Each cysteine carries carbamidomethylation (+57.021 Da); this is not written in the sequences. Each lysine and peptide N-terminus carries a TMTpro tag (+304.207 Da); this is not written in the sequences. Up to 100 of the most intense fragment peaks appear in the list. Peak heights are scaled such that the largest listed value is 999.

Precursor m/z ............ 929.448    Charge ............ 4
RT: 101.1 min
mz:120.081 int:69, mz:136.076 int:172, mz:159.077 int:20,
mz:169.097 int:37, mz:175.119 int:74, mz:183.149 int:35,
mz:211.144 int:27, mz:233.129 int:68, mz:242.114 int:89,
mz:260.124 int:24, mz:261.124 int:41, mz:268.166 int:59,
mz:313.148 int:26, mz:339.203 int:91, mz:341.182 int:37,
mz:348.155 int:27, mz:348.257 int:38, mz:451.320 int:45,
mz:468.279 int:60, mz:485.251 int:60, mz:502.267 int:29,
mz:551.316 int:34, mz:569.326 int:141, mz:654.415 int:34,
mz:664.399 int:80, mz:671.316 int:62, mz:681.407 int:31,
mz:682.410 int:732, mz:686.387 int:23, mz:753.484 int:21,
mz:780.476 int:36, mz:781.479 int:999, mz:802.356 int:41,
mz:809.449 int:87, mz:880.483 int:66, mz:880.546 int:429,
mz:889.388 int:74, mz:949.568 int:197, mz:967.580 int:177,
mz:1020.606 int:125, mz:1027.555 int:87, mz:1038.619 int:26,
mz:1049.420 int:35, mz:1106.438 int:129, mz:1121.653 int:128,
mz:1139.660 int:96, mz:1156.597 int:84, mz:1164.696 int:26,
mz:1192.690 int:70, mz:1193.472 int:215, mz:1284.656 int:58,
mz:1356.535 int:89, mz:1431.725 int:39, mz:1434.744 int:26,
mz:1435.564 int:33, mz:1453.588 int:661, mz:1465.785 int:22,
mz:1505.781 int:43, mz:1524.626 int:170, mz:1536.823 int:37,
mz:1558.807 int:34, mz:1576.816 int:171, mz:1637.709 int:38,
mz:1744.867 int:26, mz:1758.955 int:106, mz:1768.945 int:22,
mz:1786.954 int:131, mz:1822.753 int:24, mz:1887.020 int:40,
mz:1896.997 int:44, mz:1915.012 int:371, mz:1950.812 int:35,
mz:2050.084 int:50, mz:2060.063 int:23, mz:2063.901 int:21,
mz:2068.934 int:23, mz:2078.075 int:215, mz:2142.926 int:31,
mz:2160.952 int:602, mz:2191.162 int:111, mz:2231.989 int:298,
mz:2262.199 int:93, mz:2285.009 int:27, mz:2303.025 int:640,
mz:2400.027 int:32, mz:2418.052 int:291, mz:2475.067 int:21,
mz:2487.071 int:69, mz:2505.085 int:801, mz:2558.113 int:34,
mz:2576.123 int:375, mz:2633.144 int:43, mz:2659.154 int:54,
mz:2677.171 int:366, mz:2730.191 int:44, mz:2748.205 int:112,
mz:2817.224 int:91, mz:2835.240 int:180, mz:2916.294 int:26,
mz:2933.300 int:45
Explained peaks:
175.119	y1 +R
485.251	y3 +YF
671.316	y5 +GE
802.356	y6 +M
889.388	y7 +S
1049.420	y8 +C
1106.438	y9 +G
1193.472	y10 +S
1356.535	y11 +Y
1453.588	y12 +P
1524.626	y13 +A
1637.709	y14 +L
2418.052	y21
2505.085	y22 +S
2576.123	y23 +A
2677.171	y24 +T
2748.205	y25 +A
2835.240	y26 +S
468.279	b1 +Y
569.326	b2 +T
682.410	b3 +I
781.479	b4 +V
880.546	b5 +V
967.580	b6 +S
1038.619	b7 +A
1139.660	b8 +T
1434.744	b11 +ASD[Cation:Na]
1505.781	b12 +A
1576.816	b13 +A
1786.954	b15 +PL
1915.012	b16 +Q
2078.075	b17 +Y
2191.162	b18 +L
2262.199	b19 +A
2400.027	y21-H2O
2487.071	y22-H2O
2558.113	y23-H2O
2659.154	y24-H2O
2730.191	y25-H2O
2817.224	y26-H2O
2916.294	y27-H2O
551.316	b2-H2O
664.399	b3-H2O
949.568	b6-H2O
1020.606	b7-H2O
1121.653	b8-H2O
1192.690	b9-H2O
1558.807	b13-H2O
1768.945	b15-H2O
1896.997	b16-H2O
2060.063	b17-H2O
654.415	a3
753.484	a4
1758.955	a15
1887.020	a16
2050.084	a17
159.077	int(SA)
169.097	int(AP)
183.149	int(PL-CO)
211.144	int(PL)
233.129	int(PY-CO)
242.114	int(SAT-H2O)
260.124	int(SAT)
261.124	int(PY)
339.203	int(PLQ)
348.155	int(PYS)
502.267	int(PLQY)
686.387	int(PLQYLA)
120.081	immonium F
136.076	immonium Y
Putative peptide: YTIVVSATASDAAPLQYLAPYSGCSMGEYFR with a sodium ion in place of a proton (+21.982 Da) (unlocalised)
Posterior probability: 90%
Precursor neutral mass: 3713.763 Da

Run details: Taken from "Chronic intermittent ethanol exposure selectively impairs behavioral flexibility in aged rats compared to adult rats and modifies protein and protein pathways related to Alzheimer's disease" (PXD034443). Organism of origin: Rattus norvegicus. Sample conditions: material: hippocampus; time: young adult (8 weeks old at start); tmt mix: ethanol gavage and water gavage rats; fraction: 11. enzyme=trypsin. The instrument was Q Exactive HF.